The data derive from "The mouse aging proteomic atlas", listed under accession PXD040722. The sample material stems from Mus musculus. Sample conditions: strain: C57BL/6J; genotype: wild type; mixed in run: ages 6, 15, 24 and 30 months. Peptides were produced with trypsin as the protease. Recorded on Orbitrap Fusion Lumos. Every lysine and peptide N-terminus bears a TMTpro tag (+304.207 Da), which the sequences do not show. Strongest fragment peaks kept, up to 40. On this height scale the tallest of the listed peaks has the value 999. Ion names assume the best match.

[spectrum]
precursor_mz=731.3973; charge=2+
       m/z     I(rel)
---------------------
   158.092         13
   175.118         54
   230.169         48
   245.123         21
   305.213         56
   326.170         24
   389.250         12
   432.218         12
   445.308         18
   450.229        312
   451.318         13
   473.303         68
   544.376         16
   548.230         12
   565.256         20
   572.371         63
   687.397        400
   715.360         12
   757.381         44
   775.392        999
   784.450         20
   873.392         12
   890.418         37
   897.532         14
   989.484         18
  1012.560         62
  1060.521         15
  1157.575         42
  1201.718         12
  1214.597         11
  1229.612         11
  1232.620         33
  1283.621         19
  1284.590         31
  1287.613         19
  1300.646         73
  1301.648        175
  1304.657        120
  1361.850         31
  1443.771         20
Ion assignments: 775.392 is y7; 687.397 is b4; 450.229 is y4; 473.303 is b2; 572.371 is b3; 1012.560 is b7; 305.213 is intact tag; 175.118 is y1; 757.381 is y7-H2O; 890.418 is y8; 326.170 is int. DPL; 245.123 is y2-NH3; 784.450 is b5; 565.256 is y5; 989.484 is y9; 445.308 is a2; 544.376 is a3; 1060.521 is y10; 897.532 is b6; 158.092 is y1-NH3; 432.218 is y4-H2O; 548.230 is y5-NH3; 873.392 is y8-NH3
Shortlist:
  PAVDPLDSTSR [firm]
Mods: only the fixed ones
Elemental formula: C56[13C]7H105N15[15N]2O22
Calculated monoisotopic mass: 1460.7796 Da
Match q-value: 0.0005
Protein: ATP synthase F(1) complex catalytic subunit beta, mitochondrial (Atp5f1b, P56480)
Position in protein: 396-406
Protein's organism: Mus musculus
Precursor neutral mass: 1460.780 Da
Order taken from the database: S8-S10